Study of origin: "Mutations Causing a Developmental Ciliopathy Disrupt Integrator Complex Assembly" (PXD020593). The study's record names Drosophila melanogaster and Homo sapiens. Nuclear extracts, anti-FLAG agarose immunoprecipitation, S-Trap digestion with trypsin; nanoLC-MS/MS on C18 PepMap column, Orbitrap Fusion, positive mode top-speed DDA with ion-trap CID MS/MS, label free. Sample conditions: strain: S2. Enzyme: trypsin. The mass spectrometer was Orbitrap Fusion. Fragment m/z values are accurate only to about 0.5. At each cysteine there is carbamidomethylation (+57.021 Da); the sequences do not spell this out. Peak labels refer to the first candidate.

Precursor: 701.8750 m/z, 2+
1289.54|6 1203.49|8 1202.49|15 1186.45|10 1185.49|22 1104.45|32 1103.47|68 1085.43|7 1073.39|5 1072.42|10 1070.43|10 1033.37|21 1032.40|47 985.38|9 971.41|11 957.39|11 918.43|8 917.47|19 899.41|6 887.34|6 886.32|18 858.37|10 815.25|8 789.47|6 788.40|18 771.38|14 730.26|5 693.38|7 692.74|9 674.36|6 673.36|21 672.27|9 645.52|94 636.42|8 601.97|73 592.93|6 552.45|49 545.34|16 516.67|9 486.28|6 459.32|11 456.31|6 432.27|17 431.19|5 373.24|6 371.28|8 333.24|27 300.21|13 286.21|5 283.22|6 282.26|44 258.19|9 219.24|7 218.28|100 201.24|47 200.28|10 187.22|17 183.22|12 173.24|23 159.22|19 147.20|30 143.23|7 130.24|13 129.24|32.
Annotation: 218.28 = y2, 645.52 = y12++, 601.97 = y11++, 1103.47 = y10, 552.45 = y10++, 1032.40 = y9, 201.24 = b2, 282.26 = b3-H2O, 129.24 = y1-H2O, 1104.45 = y10 M+1, 147.20 = y1, 333.24 = y3, 173.24 = a2, 1185.49 = b11, 1033.37 = y9 M+1, 673.36 = y6, 917.47 = y8, 788.40 = y7, 432.27 = y4, 545.34 = y5, 1202.49 = y11, 771.38 = y7-NH3, 300.21 = b3, 183.22 = b2-H2O, 971.41 = b9, 459.32 = y8++, 1186.45 = b11 M+1, 1070.43 = b10, 858.37 = b8, 692.74 = precursor-H2O++, 516.67 = y9++, 636.42 = y12-H2O++, 1203.49 = y11 M+1, 371.28 = b4, 918.43 = y8 M+1, 1085.43 = y10-H2O, 1289.54 = y12, 486.28 = b5, 592.93 = y11-H2O++, 674.36 = y6 M+1, 899.41 = y8-H2O, 789.47 = y7 M+1, 730.26 = b7
Interpretation: ISVADEDKLVDAK
Chance of being right: 99%
Molecular formula: C60H103N15O23
Calculated monoisotopic mass: 1401.7351 Da
Mass error: +0.2 ppm
Intensity explained: 84%
Cleavages seen: 12 of 12
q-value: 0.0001
Protein: Histone deacetylase (HDAC3, Q9VNC2)
Residues: 408-420
Measured neutral mass: 1401.735 Da
Residues whose order the peaks leave open: none